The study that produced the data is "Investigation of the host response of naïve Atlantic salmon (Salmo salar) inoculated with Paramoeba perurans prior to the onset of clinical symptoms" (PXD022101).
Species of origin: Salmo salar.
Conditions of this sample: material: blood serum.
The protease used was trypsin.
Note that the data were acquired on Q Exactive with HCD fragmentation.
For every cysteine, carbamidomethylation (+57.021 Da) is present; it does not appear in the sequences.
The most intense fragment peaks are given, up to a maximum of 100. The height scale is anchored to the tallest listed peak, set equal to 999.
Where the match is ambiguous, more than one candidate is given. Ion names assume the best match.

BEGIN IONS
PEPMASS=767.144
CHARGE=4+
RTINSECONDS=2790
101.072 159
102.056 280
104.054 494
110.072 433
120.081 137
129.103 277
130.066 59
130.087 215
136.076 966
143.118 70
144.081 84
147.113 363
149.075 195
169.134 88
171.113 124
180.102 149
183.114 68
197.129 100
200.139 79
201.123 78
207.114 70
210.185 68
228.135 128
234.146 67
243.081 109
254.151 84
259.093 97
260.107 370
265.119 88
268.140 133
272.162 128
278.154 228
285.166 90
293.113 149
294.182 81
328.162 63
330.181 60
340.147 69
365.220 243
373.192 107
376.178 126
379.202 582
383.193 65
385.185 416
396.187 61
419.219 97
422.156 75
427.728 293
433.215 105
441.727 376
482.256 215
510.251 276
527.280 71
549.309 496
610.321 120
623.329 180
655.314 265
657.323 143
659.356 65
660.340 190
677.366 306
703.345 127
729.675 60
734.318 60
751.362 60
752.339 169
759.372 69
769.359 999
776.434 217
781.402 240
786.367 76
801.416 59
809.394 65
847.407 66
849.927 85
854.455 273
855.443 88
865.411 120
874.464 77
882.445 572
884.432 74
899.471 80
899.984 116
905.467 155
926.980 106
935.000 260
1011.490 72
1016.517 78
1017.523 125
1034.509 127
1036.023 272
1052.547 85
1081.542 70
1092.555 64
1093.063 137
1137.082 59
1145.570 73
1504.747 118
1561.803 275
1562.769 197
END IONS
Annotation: {"y1+ +K": 147.113, "y2+ +M": 278.154, "y3+ +T": 379.202, "y5+ +GI": 549.309, "y6+ +Q": 677.366, "y7+ +V": 776.434, "y8+ +E": 905.467, "y9+ +E": 1034.509, "y14+": 1561.803, "y14++": 781.402, "y19++": 1036.023, "y20++ +I": 1092.555, "b2+ +QR": 285.166, "b6+": 655.314, "b6++": 328.162, "b7+ +N": 769.359, "b7++": 385.185, "b8+ +I": 882.445, "b8++": 441.727, "b10+ +IG": 1052.547, "b15++": 801.416, "b17++ +PV": 899.471, "b18++ +A": 935.000, "b19++ +Y": 1016.517, "b21++ +EE": 1145.570, "y1-H2O+": 129.103, "y1-NH3+": 130.087, "y6-H2O+": 659.356, "y6-NH3+": 660.340, "y6-H2O++": 330.181, "b2-NH3+": 268.140, "b7-NH3+": 752.339, "b7-H2O++": 376.178, "b8-NH3+": 865.411, "b8-NH3++": 433.215, "a1+": 101.072, "IG-CO internal": 143.118, "PV-CO internal": 169.134, "IG internal": 171.113, "PV internal": 197.129, "NI-CO internal": 200.139, "NI internal": 228.135, "GIT-H2O internal": 254.151, "EE internal": 259.093, "YE-CO internal": 265.119, "GIT internal": 272.162, "YE internal": 293.113, "PPV internal": 294.182, "PPVA internal": 365.220, "GIMA internal": 373.192, "YEE internal": 422.156, "PPVAYE internal": 657.323, "imm(E)": 102.056, "imm(M)": 104.054, "imm(H)": 110.072, "imm(Y)": 136.076, "y20++ isotope": 1093.063}
Proposed peptide: QRPTGDNIIGIMAHPPVAYEEVQGITMK
Confidence in the match: very high, 99%
Mods: none; Chemical formula: C134H217N37O41S2; Share of listed intensity explained: 72%; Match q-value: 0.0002; From protein: Inter-alpha-trypsin inhibitor heavy chain H3 isoform X1 (LOC106565161, A0A1S3L906); Organism: Salmo salar